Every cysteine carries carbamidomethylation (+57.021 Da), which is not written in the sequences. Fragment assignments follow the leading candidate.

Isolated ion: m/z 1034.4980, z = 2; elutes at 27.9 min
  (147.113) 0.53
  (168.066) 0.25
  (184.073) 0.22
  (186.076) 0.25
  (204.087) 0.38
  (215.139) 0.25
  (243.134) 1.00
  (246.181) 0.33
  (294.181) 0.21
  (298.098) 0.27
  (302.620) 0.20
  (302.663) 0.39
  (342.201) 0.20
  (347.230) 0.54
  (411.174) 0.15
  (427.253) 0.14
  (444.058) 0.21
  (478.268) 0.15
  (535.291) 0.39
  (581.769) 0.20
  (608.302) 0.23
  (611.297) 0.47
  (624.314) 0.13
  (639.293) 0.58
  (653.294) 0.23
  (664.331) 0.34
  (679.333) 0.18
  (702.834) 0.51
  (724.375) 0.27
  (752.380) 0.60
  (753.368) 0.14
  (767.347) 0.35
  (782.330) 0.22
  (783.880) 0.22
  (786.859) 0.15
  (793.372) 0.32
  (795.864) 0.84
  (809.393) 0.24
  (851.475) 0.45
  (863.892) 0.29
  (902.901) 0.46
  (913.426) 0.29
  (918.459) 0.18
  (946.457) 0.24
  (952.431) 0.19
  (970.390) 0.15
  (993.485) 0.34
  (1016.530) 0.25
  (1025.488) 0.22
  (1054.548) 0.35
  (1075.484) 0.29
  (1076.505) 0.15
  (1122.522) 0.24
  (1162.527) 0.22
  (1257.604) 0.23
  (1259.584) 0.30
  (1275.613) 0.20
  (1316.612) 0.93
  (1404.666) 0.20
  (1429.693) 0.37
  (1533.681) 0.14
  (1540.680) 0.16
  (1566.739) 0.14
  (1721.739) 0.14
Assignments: 147.113 = y1 | 246.181 = y2 | 347.230 = y3 | 478.268 = y4 | 535.291 = y5 | 664.331 = y6 | 793.372 = y7 | 993.485 = y9 | 1122.522 = y10 | 1259.584 = y11 | 1316.612 = y12 | 1429.693 = y13 | 1566.739 = y14 | 783.880 = y14^2 | 863.892 = y15^2 | 913.426 = y16^2 | 243.134 = b2 | 342.201 = b3 | 639.293 = b5 | 752.380 = b6 | 809.393 = b7 | 946.457 = b8 | 1075.484 = b9 | 1162.527 = b10 | 581.769 = b10^2 | 1275.613 = b11 | 1404.666 = b12 | 702.834 = b12^2 | 1533.681 = b13 | 767.347 = b13^2 | 795.864 = b14^2 | 1721.739 = b15 | 1257.604 = b11-H2O | 786.859 = b14-H2O^2 | 902.901 = b16-H2O^2 | 952.431 = b17-H2O^2 | 215.139 = a2 | 611.297 = a5 | 724.375 = a6 | 918.459 = a8 | 1025.488 = prec-H2O^2 | 298.098 = int CH
First choice: LEVCHLGHESLEEGMTVK
Posterior probability: 99%
Also possible: none
Modified residues: only the fixed ones; Theoretical neutral mass: 2066.9765 Da; Precursor error: +2.4 ppm; Explained intensity: 74%; Bond coverage: 16 of 17; Protein: Calpain (EmuJ_000719700, A0A068YBR8); Protein positions: 386-403; Neutral mass: 2066.981 Da; Stretches of unproven order: L1-E2

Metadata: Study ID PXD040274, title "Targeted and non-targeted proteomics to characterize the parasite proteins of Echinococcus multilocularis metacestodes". The sample analysed here came from Echinococcus multilocularis. Sample details: material: metacestode vesicle tissue; method: nanoLC C18, Q Exactive, data-dependent label-free. Proteolytic enzyme: trypsin. Fragmentation type: HCD.